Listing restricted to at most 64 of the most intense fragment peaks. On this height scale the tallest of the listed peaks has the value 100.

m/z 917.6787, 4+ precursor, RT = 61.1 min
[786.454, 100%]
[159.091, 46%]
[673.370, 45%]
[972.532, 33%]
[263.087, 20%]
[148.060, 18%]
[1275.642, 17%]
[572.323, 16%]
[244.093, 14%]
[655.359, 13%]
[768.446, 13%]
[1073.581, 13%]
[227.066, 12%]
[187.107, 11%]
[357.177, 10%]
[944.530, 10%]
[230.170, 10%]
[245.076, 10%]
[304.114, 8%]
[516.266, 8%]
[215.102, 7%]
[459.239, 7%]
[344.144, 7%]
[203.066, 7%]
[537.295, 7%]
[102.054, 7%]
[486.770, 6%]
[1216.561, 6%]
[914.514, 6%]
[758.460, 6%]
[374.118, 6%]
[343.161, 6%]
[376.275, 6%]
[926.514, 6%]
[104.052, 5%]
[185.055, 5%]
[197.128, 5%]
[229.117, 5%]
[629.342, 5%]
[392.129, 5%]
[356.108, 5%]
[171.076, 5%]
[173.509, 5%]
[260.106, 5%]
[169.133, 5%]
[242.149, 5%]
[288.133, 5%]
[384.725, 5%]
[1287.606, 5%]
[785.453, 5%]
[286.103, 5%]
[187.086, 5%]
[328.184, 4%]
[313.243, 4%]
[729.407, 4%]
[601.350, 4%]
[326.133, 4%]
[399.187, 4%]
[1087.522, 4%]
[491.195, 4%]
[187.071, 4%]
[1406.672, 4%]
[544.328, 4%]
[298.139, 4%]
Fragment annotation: {"y1": 148.060, "y2": 263.087, "y3": 392.129, "y4": 491.195, "b2": 459.239, "b3": 572.323, "b4": 673.370, "b5": 786.454, "b6": 972.532, "b7": 1073.581, "b9": 1275.642, "b10": 1406.672, "y2-18": 245.076, "y3-18": 374.118, "b4-18": 655.359, "b5-18": 768.446, "a3": 544.328, "a5": 758.460, "int. SD-18": 185.055, "int. GE": 187.071, "int. DV-28": 187.107, "int. SD": 203.066, "int. DV": 215.102, "int. VE": 229.117, "int. LQ": 242.149, "int. QD": 244.093, "int. MQ": 260.106, "int. TSD-18": 286.103, "int. WT": 288.133, "int. TSD": 304.114, "int. DVE-18": 326.133, "int. QDV": 343.161, "int. DVE": 344.144, "int. LQD": 357.177, "int. NK[+229.1629]E": 601.350, "int. EQNK[+229.1629]": 729.407, "imm E": 102.054, "imm M": 104.052, "imm W": 159.091, "intact tag": 230.170}
Top candidate: [+229.1629]-DNLTLWTSDMQGDGEEQNK[+229.1629]EALQDVEDE
Confidence: 0.90
Modifications: a TMT 6/10/11-plex tag on the N-terminus and a TMT 6/10/11-plex tag on K19
Calculated mass: 3666.6885 Da
Intensity explained: 79%
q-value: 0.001
Protein: 14-3-3 protein epsilon (YWHAE, P62258)
Location: 226-253
Specificity: one end was not made by the enzyme
Residues whose order the peaks leave open: D1-N2, S8-D9, Q11-D24

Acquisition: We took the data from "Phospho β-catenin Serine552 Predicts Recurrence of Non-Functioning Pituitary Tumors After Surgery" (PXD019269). The sample was prepared from Homo sapiens. Recorded for this sample: material: pituitary tumour tissue; clinical group: non-functioning pituitary tumour; extract: TiO2 phosphopeptide enrichment; tmt channels: non-invasive/non-recurrent (126), invasive (127, 129), recurrent (130); fraction: bRPLC fraction 12. Peptides were produced with trypsin as the protease. Peptides were fragmented with HCD and the spectra were recorded on LTQ Orbitrap.